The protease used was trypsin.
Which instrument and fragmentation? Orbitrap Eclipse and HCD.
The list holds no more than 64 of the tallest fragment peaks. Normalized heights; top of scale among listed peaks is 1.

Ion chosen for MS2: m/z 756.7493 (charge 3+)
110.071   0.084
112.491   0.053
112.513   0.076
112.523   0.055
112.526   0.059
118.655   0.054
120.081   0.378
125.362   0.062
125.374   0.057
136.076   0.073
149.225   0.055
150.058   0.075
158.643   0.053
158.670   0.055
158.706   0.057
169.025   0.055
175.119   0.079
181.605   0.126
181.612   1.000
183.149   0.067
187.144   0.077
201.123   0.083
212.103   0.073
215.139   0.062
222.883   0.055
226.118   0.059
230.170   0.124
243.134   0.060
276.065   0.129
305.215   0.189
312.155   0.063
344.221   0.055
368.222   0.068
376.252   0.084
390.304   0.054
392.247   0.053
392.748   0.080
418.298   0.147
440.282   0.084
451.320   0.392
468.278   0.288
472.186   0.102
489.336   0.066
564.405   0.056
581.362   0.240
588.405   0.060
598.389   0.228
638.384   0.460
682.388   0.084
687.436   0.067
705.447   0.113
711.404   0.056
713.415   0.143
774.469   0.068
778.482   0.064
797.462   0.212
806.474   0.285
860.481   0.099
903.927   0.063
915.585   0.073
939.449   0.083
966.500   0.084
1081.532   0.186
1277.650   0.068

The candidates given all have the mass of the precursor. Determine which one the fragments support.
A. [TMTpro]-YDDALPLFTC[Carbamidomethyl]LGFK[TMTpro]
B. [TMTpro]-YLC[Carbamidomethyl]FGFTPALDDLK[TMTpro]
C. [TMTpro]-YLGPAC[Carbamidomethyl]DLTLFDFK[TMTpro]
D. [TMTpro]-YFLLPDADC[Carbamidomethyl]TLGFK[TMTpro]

Option: C; peptide: [TMTpro]-YLGPAC[Carbamidomethyl]DLTLFDFK[TMTpro]. The number of matched b and y ions is 3 for A, 4 for B, 10 for C and 3 for D.

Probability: 99%
Fragment assignments:
451.320  y1+
598.389  y2+
713.415  y3+
860.481  y4+
468.278  b1+
581.362  b2+
638.384  b3+
806.474  b5+
966.500  b6+
1081.532  b7+
1277.650  b9-H2O+
440.282  a1+
778.482  a5+
226.118  internal-GPA
120.081  immonium F
136.076  immonium Y
305.215  cleaved tag